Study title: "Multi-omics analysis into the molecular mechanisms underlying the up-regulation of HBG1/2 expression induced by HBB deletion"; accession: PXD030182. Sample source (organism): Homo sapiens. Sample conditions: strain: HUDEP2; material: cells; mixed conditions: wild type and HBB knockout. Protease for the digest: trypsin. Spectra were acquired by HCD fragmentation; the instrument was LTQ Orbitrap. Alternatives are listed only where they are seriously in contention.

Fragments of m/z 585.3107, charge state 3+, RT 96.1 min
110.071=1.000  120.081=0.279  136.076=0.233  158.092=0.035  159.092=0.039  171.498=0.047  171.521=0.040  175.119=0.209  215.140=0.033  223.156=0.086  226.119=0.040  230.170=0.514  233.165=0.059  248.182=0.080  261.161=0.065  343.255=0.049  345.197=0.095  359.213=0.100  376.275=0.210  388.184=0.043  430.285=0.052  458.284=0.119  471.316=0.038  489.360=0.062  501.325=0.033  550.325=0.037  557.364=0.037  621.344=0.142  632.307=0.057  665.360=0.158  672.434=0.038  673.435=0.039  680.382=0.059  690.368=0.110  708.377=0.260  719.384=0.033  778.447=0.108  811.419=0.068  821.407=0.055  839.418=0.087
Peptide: [TMT6plex]-DIYSMHIFLTER - high
Mods: a TMT 6/10/11-plex tag on the N-terminus
Calculated monoisotopic mass: 1752.9072 Da
Protein: Poly(ADP-ribose) glycohydrolase (PARG, Q86W56)
Location: 910-921
Taxon: Homo sapiens
Neutral mass: 1752.910 Da
Order not shown by the fragments: F8-E11
Matched peaks:
* 175.12 = y1 +R
* 665.36 = y5
* 778.45 = y6 +I
* 345.20 = b1 +[TMT6plex]-D
* 458.28 = b2 +I
* 621.34 = b3 +Y
* 708.38 = b4 +S
* 839.42 = b5 +M
* 158.09 = y1-NH3
* 388.18 = y3-NH3
* 690.37 = b4-H2O
* 821.41 = b5-H2O
* 430.29 = a2
* 680.38 = a4
* 811.42 = a5
* 215.14 = internal-LT
* 233.17 = internal-IF-CO
* 261.16 = internal-IF
* 110.07 = Imm-H
* 120.08 = Imm-F
* 136.08 = Imm-Y
* 230.17 = tag ion